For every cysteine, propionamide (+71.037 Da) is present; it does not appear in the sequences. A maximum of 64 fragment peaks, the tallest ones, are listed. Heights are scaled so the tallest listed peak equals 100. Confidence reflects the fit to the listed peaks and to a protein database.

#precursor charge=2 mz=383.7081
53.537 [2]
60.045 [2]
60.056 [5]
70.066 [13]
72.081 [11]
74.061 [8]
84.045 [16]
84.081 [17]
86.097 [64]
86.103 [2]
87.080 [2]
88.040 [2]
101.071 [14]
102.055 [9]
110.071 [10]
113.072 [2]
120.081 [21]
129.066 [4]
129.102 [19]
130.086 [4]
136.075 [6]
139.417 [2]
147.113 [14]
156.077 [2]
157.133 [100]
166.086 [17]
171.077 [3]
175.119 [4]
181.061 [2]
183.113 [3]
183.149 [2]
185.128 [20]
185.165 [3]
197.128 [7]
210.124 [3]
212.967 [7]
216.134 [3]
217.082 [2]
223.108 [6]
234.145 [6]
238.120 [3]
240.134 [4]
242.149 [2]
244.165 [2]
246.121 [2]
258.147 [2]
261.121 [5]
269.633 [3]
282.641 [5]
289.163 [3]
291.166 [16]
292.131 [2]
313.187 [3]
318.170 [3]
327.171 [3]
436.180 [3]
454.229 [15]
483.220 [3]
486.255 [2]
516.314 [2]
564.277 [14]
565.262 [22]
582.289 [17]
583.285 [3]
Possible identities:
#1 AIQYGSK, very high
Molecular formula: C34H55N9O11
Mass error: -0.6 ppm
Share of listed intensity explained: 66%
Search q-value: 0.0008
Precursor neutral mass: 765.402 Da
Residues whose order the peaks leave open: A1-I2
Fragment annotation: 60.045 is immonium S, 84.045 is immonium Q-NH3, 84.081 is immonium K-NH3, 86.097 is immonium L/I, 101.071 is immonium Q, 129.102 is y1-H2O, 130.086 is y1-NH3, 136.075 is immonium Y, 147.113 is y1, 157.133 is a2, 185.128 is b2, 216.134 is y2-H2O, 234.145 is y2, 242.149 is internal-IQ, 282.641 is y5-H2O++, 291.166 is y3, 292.131 is internal-QY, 313.187 is b3, 436.180 is internal-QYGS, 454.229 is y4, 564.277 is y5-H2O, 565.262 is y5-NH3, 582.289 is y5

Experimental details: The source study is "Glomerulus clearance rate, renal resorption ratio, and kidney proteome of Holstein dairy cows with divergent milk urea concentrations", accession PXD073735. organism=Bos taurus. Sample conditions: strain: German Holstein; material: kidney cortex and medulla; medium: total mixed ration, 15% crude protein. Proteins were proteolysed with trypsin. Spectra from Q Exactive HF.